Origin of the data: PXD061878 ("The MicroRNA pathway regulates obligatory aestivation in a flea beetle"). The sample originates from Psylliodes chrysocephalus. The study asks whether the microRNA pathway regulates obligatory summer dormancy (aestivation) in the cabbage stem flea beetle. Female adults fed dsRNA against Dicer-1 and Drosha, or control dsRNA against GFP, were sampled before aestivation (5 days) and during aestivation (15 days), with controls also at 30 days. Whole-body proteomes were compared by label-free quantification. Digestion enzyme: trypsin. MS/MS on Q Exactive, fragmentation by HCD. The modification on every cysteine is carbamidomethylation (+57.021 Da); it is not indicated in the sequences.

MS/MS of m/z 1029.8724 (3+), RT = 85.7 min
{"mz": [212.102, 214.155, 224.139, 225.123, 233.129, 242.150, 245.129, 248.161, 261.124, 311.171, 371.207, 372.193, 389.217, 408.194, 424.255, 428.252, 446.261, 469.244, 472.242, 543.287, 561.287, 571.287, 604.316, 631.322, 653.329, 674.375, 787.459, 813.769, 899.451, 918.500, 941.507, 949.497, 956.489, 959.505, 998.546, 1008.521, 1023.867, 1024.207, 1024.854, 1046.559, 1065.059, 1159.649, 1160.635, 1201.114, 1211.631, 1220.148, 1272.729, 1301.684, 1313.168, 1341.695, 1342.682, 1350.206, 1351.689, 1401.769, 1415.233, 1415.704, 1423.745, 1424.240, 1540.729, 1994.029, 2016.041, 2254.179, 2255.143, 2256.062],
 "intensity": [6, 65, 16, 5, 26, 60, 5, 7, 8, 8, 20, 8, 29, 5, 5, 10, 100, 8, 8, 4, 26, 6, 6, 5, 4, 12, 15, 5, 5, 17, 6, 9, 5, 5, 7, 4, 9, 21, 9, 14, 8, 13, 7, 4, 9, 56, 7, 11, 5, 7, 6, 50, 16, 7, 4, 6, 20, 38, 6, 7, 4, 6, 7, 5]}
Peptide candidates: {"QIFPYPNVLNDEQKELLQMLIDPTTK": "99%"}
PTMs: none; Calculated mass: 3086.5998 Da; Matched intensity: 88%; Bond coverage: 16 of 25; Species: Psylliodes chrysocephalus; Order not shown by the fragments: Q1-I2, P6-V8, N10-K14, P23-T24, T25-K26
Matched peaks:
446.26	y4
214.16	a2
242.15	b2
1220.15	y21²⁺
1350.21	y23²⁺
1424.24	y24²⁺ isotope
389.22	b3
233.13	internal PY-CO
561.29	y5
1024.21	p-NH3³⁺
371.21	b3-H2O
1423.75	y24²⁺
918.50	y8
224.14	b2-H2O
787.46	y7
1046.56	y9
1159.65	y10
674.38	y6
1301.68	y22²⁺
428.25	y4-H2O
1211.63	y21-NH3²⁺
1023.87	p-H2O³⁺
949.50	y24³⁺
372.19	b3-NH3
311.17	internal PNV
261.12	internal PY
1065.06	y18²⁺
469.24	b4-NH3
1401.77	y12
1272.73	y11
1341.70	y23-NH3²⁺
248.16	y2
1540.73	b13-H2O
212.10	internal PN
571.29	internal PYPNV
225.12	b2-NH3
631.32	b5-H2O
1313.17	b22-NH3²⁺
959.51	b8
956.49	b16-NH3²⁺
245.13	internal FP
408.19	internal FPY
424.26	internal PNVL
899.45	b15-H2O²⁺
1415.23	y24-NH3²⁺
543.29	y5-H2O
653.33	internal PNVLND
1008.52	y17²⁺
2016.04	y17